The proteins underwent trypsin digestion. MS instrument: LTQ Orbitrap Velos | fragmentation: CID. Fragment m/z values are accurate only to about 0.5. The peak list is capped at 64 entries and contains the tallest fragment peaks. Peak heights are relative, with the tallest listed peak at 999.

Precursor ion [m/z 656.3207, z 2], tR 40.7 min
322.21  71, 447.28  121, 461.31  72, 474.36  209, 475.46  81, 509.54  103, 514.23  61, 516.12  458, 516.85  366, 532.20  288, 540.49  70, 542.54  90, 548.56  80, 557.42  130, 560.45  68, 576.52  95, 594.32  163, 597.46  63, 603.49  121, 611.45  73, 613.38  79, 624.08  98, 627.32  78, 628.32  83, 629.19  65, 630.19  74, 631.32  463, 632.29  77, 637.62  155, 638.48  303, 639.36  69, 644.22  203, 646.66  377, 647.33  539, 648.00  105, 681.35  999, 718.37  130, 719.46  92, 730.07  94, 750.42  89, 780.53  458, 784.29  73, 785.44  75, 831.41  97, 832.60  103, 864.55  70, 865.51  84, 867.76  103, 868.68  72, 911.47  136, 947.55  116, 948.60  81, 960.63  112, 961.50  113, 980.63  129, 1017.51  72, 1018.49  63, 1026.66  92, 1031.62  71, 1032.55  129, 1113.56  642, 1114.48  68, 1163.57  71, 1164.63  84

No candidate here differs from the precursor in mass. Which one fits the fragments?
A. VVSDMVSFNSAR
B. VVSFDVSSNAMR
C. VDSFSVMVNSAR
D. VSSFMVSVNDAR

Choice A, VVSDMVSFNSAR. Count the b and y ions that match: 13 for A, 6 for B, 2 for C and 1 for D.

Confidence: very strong
What each peak is: 447.28: y4 | 514.23: b5-H2O | 532.20: b5 | 557.42: y10^2 | 594.32: y5 | 613.38: b6-H2O | 631.32: b6 | 632.29: b6 isotope | 647.33: p-H2O^2 | 681.35: y6 | 718.37: b7 | 780.53: y7 | 865.51: b8 | 911.47: y8 | 961.50: b9-H2O | 1113.56: y10 | 1114.48: y10 isotope